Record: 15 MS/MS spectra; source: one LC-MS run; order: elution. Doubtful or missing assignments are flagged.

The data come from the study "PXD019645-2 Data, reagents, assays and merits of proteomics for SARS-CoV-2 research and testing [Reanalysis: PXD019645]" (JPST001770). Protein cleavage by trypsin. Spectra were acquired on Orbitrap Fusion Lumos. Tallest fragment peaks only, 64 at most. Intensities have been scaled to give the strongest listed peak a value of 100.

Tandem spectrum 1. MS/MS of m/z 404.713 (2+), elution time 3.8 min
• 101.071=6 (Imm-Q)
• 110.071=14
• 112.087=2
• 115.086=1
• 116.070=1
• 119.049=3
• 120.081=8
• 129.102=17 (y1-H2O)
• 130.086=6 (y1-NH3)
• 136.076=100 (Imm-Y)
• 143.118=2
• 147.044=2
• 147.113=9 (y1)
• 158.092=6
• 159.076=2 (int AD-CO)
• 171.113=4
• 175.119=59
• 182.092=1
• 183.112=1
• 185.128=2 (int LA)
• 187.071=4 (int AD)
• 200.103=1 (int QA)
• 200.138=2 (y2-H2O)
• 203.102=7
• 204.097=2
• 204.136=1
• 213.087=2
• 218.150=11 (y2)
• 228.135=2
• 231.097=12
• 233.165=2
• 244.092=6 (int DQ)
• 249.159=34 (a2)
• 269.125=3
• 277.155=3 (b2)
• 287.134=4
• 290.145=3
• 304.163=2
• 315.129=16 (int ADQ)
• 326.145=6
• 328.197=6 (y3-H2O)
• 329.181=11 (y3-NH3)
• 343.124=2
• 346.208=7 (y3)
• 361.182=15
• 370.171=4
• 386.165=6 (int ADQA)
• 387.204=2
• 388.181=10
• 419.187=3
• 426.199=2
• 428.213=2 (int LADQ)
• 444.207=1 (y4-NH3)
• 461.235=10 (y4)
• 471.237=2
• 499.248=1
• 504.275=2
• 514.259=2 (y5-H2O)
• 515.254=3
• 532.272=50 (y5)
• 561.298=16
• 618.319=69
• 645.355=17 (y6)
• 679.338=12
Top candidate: YLADQAK
Conf.: confident, 99%

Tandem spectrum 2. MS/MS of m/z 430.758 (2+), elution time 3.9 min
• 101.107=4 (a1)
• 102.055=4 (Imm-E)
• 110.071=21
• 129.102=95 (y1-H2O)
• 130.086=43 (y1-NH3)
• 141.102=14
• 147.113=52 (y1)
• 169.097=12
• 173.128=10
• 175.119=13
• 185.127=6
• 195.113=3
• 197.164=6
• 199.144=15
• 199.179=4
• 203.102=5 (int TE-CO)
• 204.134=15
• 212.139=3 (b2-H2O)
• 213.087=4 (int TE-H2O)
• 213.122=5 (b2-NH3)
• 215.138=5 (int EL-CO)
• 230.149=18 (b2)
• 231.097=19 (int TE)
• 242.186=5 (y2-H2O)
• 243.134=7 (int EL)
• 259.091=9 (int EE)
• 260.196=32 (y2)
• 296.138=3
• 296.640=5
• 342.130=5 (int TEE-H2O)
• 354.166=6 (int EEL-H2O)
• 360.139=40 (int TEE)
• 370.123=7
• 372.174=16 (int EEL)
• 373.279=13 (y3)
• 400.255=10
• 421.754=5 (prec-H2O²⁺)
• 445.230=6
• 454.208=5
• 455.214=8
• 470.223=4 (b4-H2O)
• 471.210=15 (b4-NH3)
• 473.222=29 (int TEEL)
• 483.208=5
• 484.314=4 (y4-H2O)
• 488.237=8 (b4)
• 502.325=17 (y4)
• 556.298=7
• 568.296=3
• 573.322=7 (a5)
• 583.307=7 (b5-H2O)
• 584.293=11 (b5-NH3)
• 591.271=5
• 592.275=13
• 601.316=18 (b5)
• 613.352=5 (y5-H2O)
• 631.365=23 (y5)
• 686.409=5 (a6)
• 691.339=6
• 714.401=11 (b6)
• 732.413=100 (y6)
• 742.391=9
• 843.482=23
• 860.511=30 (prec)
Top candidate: KTEELLK
Conf.: leaning, 75%
Other possibilities: KTEEIIK (doubtful, 20%)
I/L variants: identical fragment masses.

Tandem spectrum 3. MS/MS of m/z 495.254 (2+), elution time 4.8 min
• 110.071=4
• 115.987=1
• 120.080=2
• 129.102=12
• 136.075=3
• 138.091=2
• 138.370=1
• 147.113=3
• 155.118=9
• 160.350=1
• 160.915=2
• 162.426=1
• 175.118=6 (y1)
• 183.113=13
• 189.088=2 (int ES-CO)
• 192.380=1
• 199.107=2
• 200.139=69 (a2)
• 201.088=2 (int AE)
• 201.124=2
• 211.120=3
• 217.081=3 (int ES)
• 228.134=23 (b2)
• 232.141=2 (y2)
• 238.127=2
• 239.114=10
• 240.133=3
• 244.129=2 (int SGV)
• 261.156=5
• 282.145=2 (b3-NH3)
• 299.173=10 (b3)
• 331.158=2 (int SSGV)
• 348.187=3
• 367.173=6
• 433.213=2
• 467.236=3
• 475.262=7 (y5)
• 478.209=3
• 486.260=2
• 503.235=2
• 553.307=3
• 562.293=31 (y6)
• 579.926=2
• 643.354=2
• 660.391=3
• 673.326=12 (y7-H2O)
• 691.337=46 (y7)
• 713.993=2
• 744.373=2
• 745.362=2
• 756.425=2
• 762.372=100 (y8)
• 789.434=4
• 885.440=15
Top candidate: NLAESSGVGR
Conf.: confident, 99%

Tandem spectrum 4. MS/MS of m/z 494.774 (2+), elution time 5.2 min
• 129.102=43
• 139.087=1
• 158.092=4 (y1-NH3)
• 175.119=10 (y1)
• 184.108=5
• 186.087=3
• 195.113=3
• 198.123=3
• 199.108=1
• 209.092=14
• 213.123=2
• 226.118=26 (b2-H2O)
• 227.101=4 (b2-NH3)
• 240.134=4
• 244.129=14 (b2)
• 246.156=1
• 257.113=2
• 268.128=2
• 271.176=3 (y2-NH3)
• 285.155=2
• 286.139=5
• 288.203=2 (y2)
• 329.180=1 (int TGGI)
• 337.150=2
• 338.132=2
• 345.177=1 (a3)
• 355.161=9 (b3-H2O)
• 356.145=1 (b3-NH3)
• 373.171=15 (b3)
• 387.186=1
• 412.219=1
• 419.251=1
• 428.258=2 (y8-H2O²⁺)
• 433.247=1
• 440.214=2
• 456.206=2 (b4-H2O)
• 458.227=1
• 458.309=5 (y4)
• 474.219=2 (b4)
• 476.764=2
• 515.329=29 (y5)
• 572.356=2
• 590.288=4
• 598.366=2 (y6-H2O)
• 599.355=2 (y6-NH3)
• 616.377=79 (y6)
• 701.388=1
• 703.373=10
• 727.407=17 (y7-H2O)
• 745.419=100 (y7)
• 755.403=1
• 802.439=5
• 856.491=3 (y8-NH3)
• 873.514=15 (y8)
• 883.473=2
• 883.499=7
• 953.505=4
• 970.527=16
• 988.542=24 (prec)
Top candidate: DKETGGILR
Conf.: confident, 99%

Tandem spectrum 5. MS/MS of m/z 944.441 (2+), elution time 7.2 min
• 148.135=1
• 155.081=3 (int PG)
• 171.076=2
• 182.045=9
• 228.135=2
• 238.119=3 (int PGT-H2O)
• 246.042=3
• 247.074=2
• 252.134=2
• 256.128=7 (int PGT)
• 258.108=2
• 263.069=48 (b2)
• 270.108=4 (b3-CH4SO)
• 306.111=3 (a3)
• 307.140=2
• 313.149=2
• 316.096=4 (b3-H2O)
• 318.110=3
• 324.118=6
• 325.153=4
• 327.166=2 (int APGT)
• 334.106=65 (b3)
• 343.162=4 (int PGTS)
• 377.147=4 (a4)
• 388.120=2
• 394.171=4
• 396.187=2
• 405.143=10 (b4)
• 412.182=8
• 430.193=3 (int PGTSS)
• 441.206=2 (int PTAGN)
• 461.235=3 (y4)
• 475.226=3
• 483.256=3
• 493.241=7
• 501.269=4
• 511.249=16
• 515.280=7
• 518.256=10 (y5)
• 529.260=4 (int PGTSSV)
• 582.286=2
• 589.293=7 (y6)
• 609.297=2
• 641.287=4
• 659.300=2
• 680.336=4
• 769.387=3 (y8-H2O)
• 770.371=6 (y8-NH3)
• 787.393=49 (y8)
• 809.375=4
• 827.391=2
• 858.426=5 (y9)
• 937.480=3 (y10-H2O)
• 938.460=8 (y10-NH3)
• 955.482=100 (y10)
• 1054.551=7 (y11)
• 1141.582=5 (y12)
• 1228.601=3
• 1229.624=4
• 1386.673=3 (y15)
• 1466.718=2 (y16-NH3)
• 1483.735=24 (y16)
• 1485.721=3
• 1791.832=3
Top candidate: DM(ox)AAPGTSSVPAPTAGNAEK
Conf.: confident, 99%

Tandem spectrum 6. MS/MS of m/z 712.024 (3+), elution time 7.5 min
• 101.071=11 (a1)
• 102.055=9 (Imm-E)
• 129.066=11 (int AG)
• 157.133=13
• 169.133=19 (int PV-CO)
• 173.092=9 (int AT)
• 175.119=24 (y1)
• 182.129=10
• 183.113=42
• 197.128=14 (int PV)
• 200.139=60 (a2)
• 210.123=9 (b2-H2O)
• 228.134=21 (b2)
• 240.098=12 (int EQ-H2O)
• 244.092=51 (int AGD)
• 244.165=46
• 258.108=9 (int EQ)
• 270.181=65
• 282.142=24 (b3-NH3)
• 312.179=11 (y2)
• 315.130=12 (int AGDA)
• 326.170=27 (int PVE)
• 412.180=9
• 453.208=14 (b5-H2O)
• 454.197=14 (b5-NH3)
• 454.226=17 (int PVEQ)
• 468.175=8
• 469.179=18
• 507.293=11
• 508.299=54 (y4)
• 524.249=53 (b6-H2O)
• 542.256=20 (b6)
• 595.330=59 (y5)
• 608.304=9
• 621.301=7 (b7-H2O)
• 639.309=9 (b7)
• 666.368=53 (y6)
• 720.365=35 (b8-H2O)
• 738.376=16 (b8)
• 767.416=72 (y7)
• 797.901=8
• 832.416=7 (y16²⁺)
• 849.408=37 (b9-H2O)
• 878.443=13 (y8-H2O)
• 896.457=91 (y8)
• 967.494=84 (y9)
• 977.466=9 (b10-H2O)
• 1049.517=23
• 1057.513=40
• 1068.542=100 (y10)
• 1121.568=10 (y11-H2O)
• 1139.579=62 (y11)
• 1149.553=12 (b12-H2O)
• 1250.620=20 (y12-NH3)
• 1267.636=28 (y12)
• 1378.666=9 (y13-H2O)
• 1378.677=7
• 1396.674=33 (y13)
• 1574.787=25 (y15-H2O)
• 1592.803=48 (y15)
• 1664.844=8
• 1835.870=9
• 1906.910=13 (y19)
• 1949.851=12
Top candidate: QVAGDAPVEQATAETASPVHR
Conf.: confident, 99%

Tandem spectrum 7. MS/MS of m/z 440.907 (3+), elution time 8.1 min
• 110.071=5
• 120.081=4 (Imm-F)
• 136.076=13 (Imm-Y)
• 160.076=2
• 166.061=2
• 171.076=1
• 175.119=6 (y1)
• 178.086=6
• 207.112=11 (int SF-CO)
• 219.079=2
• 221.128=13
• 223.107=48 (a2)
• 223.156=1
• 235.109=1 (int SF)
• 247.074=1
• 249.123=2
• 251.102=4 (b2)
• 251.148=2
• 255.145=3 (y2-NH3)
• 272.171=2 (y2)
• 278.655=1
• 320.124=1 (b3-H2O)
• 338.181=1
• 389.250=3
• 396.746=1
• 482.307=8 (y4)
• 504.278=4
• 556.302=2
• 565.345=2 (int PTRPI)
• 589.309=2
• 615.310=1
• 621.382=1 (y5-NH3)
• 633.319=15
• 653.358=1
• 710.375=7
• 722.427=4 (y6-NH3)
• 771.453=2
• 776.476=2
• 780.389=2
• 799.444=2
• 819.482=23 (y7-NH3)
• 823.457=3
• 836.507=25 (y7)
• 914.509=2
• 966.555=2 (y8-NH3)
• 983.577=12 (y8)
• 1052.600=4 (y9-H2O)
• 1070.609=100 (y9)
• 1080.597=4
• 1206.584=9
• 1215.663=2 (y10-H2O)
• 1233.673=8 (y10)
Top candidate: SYSFPTRPIPR
Conf.: confident, 99%

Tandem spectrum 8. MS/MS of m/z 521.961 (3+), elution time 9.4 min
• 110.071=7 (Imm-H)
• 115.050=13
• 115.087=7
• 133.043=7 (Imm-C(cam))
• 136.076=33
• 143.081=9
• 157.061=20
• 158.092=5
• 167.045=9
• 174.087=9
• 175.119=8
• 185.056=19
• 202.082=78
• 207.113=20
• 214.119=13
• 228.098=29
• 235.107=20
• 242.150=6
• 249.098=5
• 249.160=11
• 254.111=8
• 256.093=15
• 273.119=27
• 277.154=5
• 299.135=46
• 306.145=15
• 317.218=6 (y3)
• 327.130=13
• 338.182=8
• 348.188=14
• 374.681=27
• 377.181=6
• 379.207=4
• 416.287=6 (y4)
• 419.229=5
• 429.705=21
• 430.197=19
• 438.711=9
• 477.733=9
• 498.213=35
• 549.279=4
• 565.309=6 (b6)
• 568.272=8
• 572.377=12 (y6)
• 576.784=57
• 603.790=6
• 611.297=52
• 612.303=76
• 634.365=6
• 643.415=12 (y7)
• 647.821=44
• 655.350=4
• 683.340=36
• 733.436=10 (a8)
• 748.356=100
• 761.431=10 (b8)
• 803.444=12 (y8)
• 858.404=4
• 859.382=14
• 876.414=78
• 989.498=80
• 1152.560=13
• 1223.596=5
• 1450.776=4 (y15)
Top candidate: IGVHTGPVC(cam)AGVVGLK
Conf.: fairly confident, 90%
Probable second peptide in the scan: SNAAAYLQHLC(cam)YR [z=3] - y1 (175.119), b2 (202.082), b3 (273.119), y2 (338.182), y3 (498.213), y4 (611.297), y5 (748.356), y6 (876.414), y7 (989.498), y8 (1152.560), y9 (1223.596)

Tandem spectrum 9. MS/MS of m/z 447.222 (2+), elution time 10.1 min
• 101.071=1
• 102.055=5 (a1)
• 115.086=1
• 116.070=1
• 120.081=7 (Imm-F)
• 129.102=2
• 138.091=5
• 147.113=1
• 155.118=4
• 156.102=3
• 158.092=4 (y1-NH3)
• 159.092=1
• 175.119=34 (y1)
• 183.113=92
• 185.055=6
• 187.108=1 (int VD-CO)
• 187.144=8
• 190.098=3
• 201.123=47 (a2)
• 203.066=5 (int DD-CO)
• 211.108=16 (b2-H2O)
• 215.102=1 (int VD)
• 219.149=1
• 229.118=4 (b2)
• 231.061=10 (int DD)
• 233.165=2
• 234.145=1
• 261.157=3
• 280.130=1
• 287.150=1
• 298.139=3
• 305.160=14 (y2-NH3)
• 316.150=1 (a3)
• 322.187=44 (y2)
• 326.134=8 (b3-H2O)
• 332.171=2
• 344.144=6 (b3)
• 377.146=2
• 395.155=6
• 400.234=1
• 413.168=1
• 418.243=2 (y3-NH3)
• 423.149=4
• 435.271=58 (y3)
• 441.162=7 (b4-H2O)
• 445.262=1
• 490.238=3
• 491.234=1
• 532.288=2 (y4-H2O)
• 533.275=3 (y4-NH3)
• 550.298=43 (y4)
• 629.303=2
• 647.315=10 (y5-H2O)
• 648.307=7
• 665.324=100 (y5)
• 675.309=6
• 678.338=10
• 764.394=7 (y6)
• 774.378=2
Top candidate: EVDDLFR
Conf.: confident, 99%

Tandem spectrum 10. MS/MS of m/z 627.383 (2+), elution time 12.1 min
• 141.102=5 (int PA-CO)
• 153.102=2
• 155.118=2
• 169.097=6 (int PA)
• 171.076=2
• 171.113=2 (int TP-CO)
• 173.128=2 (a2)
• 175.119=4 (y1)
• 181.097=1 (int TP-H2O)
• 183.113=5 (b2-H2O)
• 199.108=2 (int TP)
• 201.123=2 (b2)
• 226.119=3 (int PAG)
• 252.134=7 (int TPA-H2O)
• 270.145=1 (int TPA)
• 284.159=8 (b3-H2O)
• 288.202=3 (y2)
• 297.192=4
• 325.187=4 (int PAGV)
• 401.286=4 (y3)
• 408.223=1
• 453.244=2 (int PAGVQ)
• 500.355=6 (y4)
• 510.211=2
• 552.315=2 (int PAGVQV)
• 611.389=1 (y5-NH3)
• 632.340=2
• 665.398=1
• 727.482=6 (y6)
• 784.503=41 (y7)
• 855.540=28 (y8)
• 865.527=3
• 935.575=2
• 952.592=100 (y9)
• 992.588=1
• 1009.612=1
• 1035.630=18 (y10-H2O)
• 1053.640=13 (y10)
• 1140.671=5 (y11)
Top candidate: LSTPAGVQVILR
Conf.: confident, 99%

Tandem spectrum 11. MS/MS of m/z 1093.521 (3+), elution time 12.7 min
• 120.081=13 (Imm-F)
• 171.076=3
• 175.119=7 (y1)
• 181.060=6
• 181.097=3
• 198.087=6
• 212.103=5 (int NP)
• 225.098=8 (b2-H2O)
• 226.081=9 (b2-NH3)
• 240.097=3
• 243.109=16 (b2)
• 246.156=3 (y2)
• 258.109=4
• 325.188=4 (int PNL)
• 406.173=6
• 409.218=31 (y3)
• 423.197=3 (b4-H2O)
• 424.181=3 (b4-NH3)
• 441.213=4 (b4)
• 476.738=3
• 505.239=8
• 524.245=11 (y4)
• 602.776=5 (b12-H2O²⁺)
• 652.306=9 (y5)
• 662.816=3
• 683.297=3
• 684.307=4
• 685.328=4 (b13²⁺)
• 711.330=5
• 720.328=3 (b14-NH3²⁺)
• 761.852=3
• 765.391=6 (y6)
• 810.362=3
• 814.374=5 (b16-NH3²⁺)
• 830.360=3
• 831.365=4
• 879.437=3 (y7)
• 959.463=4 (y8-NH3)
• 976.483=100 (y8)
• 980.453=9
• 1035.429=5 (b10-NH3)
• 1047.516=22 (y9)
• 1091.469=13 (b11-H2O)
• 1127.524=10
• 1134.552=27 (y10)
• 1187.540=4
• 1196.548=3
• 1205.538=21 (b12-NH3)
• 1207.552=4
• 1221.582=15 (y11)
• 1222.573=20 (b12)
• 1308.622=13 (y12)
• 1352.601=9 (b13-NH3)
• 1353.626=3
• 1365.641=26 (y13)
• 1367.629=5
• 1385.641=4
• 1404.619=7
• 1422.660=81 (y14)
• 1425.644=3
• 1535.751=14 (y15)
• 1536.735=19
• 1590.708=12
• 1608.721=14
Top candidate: QNPTVGSHC(cam)AGLFSTSVLGGSSSAPNLQDYAR
Conf.: confident, 99%

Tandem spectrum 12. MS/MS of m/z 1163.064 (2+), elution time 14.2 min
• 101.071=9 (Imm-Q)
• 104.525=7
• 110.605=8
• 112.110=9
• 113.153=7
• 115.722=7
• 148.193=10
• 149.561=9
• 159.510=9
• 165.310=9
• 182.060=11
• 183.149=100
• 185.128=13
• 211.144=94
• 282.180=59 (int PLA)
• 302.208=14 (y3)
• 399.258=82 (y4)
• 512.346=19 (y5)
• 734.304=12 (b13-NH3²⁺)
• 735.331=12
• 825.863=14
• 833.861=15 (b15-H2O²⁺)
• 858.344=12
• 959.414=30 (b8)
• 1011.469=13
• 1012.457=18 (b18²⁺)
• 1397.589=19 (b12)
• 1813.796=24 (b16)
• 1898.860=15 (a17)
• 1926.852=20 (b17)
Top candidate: TSQQNEDRPPEDSSLELPLAV
Conf.: fairly confident, 90%

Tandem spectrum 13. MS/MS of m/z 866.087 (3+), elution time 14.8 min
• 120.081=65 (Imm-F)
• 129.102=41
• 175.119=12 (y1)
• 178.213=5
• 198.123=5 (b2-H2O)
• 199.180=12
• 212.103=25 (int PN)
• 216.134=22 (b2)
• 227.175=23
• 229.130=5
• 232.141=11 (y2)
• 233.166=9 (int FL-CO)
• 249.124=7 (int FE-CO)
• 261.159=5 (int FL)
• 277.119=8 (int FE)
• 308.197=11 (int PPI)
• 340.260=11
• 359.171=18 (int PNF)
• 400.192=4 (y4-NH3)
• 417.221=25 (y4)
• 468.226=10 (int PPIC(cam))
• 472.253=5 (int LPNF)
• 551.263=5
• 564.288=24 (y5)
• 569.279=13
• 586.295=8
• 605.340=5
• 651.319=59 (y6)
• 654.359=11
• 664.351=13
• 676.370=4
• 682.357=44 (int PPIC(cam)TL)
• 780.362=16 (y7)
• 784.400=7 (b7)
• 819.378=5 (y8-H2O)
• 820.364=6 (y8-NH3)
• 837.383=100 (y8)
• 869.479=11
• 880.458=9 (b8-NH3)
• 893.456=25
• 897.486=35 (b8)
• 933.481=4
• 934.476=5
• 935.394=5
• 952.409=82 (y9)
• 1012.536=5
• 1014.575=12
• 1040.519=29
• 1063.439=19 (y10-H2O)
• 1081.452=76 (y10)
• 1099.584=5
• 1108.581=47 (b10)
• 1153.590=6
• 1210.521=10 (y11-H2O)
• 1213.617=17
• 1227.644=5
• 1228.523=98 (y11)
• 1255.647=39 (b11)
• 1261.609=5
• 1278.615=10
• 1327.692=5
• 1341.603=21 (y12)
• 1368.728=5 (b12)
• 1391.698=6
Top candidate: SKPPIC(cam)TLPNFLFEDGESFGQGR
Conf.: confident, 99%

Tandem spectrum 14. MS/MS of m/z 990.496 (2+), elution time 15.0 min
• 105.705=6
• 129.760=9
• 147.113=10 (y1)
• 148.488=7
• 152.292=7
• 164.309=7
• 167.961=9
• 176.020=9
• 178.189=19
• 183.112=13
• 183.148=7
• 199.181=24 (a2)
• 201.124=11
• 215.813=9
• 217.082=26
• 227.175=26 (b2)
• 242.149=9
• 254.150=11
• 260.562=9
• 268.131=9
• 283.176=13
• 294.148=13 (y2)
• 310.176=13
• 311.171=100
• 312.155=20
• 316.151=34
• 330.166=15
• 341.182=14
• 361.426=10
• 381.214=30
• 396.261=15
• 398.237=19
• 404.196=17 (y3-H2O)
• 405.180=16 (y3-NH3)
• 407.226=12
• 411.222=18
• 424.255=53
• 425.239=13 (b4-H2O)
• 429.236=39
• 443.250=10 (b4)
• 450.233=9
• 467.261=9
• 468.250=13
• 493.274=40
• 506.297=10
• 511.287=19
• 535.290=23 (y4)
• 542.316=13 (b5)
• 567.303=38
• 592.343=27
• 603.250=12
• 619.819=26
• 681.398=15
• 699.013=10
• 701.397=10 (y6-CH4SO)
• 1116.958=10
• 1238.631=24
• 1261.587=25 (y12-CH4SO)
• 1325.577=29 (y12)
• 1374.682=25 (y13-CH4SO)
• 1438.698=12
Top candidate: ILSEVLGMDAGEMVIQM(ox)K
Conf.: fairly confident, 90%

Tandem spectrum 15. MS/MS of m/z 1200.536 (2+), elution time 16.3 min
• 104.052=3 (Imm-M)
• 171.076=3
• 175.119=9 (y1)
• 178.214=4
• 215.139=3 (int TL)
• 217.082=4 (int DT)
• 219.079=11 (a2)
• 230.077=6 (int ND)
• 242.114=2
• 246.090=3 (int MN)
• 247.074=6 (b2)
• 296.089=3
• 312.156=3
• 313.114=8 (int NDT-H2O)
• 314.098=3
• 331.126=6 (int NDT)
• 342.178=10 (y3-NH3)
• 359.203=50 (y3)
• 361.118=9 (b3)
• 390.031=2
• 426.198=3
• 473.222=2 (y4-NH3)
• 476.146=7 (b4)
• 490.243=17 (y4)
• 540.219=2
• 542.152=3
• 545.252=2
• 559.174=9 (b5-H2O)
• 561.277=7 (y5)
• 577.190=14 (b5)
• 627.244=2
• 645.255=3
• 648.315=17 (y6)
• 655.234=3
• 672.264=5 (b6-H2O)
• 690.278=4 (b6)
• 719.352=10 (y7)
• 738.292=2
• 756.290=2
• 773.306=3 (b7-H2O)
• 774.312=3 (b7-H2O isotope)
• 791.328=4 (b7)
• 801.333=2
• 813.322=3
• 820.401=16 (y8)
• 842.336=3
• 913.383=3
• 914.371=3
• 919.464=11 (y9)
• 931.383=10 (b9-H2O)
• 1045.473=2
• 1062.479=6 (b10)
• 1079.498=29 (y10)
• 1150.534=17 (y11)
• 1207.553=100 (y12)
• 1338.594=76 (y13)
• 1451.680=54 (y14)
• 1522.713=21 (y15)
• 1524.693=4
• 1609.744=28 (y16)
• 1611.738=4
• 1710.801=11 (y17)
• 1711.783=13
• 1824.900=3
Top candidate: DMNDTLTSALMGAC(cam)VTASAMPSR
Conf.: confident, 99%